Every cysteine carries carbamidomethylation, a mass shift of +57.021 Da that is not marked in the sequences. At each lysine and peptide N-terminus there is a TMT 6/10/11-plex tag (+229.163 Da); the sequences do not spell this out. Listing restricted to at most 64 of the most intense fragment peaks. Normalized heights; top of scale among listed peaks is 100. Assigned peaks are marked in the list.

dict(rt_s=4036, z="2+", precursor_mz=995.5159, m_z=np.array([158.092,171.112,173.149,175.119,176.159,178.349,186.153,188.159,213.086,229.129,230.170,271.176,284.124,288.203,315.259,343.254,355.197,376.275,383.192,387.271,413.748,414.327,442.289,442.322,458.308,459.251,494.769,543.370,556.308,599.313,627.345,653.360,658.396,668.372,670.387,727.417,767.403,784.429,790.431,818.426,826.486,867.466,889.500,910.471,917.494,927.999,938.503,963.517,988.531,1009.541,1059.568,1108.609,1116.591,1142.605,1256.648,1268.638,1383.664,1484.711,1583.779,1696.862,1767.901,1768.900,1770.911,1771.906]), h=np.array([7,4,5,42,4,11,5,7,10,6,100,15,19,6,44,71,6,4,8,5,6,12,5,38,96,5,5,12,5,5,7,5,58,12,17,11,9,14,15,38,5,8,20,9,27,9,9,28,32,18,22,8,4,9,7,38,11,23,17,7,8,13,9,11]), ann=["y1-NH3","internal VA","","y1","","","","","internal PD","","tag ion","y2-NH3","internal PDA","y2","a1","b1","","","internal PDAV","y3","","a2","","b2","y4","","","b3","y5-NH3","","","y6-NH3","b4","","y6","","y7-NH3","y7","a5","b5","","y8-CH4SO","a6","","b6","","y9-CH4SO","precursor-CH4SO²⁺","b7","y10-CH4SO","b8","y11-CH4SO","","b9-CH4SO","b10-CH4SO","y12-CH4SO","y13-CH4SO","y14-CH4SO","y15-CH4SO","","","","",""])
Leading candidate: LVTDCVAAM(ox)NPDAVLR
Chance of being right: 0.99
Lower-ranked matches: n/a
Modified residues: oxidation on M9 | Calculated mass: 1989.0226 Da | Mass error: -2.7 ppm | Intensity explained: 84% | Cleavages seen: 14 of 15 | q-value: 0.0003 | Source protein: 3'(2'),5'-bisphosphate nucleotidase 1 (BPNT1, O95861) | Order not fixed by the main ion series: P11-D12

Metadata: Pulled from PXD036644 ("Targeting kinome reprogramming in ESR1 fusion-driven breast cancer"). The study covers Homo sapiens and Mus musculus. Conditions of this sample: material: patient-derived xenograft tumor; clinical group: ER-positive breast cancer; fraction: 05. The enzyme used for digestion was trypsin. Spectra were acquired by HCD fragmentation; the instrument was LTQ Orbitrap.